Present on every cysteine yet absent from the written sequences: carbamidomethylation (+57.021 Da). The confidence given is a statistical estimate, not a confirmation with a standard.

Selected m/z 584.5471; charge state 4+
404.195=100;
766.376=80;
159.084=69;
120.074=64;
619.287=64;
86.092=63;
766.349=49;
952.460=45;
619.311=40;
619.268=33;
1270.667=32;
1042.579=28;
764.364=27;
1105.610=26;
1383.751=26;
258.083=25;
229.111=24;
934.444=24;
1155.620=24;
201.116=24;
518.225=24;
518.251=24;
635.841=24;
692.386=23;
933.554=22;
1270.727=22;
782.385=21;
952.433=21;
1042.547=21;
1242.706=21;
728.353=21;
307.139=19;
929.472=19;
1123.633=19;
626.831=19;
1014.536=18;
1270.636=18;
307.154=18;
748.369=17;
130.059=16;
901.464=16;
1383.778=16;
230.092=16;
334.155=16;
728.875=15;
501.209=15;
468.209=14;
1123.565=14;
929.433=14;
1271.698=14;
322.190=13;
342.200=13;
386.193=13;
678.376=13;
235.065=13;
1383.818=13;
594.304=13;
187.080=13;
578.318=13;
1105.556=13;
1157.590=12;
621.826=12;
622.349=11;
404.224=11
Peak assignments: 307.14 -> y2, 342.20 -> b3, 404.20 -> y3, 468.21 -> y7-NH3^2, 501.21 -> y4-NH3, 594.30 -> internal FLWF, 619.29 -> y5, 766.35 -> y6, 952.43 -> y7, 1105.56 -> b10-H2O, 1123.57 -> b10, 1270.64 -> b11
Leading candidate: LDLPNRPETSFLWFTNPCK
Match confidence: fairly high
Mods: only the fixed ones | Mass error: +5.4 ppm | Intensity explained: 22% | Bond coverage: 8 of 18 | From protein: Myoferlin (MYOF, Q9NZM1) | Position in protein: 1996-2014 | Protein's organism: Homo sapiens

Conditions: Source species: Homo sapiens. The sample: strain: TIG-120; material: dermal fibroblast cells. The proteins had been digested by trypsin. For these measurements the instrument was TripleTOF 5600.